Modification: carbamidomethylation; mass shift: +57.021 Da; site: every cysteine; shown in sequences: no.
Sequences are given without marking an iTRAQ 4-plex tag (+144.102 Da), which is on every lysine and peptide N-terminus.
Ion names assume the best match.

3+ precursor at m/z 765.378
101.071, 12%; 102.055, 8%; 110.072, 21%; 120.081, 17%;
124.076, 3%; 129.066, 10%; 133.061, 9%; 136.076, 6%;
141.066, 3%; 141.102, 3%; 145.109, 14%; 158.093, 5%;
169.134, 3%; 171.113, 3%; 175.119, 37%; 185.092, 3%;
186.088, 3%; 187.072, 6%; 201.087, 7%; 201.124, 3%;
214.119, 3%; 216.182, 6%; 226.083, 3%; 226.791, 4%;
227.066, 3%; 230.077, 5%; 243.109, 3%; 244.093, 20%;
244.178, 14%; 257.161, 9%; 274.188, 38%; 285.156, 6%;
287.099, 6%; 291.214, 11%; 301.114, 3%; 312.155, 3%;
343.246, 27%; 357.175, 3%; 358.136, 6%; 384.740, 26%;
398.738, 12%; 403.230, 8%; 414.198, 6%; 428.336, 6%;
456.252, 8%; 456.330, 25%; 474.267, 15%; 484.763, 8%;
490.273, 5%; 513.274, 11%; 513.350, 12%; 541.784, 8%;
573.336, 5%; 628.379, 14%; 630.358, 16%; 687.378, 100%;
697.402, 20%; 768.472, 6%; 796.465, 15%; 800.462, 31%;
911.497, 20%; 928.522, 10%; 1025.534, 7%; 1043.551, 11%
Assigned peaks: {"y1 +R": 175.119, "y2 +V": 274.188, "y3 +E": 403.230, "y4 +A": 474.267, "y5 +V": 573.336, "y6 +G": 630.358, "y7 +G": 687.378, "y8 +L": 800.462, "y9 +Q": 928.522, "y10 +D": 1043.551, "b1 +V": 244.178, "b2 +V": 343.246, "b3 +L": 456.330, "b4 +G": 513.350, "b5 +D": 628.379, "y1-NH3": 158.093, "y2-NH3": 257.161, "y4-H2O": 456.252, "y10-H2O^2": 513.274, "b6-H3PO4": 697.402, "b7-H3PO4": 796.465, "b8-H3PO4": 911.497, "b10-H3PO4": 1025.534, "a1": 216.182, "a3": 428.336, "internal GA": 129.066, "internal LG": 171.113, "internal GGA": 186.088, "internal AD": 187.072, "internal AE": 201.087, "internal GGV": 214.119, "internal DGG": 230.077, "internal GGGA": 243.109, "internal DQ": 244.093, "internal GGVA": 285.156, "internal DGGG": 287.099, "internal GGAD": 301.114, "internal DQL": 357.175, "internal DQLG": 414.198, "immonium Q": 101.071, "immonium E": 102.055, "cleaved tag": 145.109}
Interpretation: VVLGDS[Phospho]VDGGGADQLGGVAEVR
Match probability: 99%
PTMs: phosphorylation on S6
Backbone bonds with an ion: 15 of 21
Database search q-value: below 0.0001
Taxon: Mus musculus
Neutral mass: 2293.112 Da
Order not shown by the fragments: S6-A12

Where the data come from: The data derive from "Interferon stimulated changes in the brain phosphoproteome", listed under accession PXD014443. The sample material stems from Mus musculus. Sample details: material: primary astrocytes; extract: singly phosphorylated peptides; fraction: 2. Digested with trypsin. Measurements were performed with Q Exactive as the instrument.